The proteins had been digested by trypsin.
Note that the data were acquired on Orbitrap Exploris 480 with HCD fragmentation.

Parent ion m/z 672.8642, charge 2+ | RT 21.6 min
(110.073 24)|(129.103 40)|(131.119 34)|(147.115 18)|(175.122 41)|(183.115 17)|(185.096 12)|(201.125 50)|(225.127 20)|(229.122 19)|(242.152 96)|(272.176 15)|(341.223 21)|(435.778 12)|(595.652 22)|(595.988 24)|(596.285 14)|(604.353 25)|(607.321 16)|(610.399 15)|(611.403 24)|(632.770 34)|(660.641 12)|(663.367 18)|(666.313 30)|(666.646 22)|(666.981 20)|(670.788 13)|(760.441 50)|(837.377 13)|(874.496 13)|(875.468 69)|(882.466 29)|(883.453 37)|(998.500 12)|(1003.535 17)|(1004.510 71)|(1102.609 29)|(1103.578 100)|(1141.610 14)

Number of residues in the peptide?
Residue count: 13.

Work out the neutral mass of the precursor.
First m/z − 1.00728, then × 2: 1343.714 Da.

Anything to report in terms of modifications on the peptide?
Yes. The peptide carries the following: deamidation on N5.

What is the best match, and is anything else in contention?
* IQVEN[Deamidated]GVSAAISR [99%]

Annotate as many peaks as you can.
y1+ (175.122); int(IS-H2O) (183.115); int(IS) (201.125); b2-NH3+ (225.127); int(VE) (229.122); b2+ (242.152); b3+ (341.223); y6+ (604.353); y12-H2O++ (607.321); y8+ (760.441); y9+ (875.468); y10+ (1004.510); y11+ (1103.578)

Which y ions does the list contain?
y1, y6, y8, y9, y10 and y11.

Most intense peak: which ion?
The identity of the m/z 1103.578 peak is y11+: the last 11 residues (VENGVSAAISR), charge 1+.

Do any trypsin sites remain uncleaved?
Count: 0.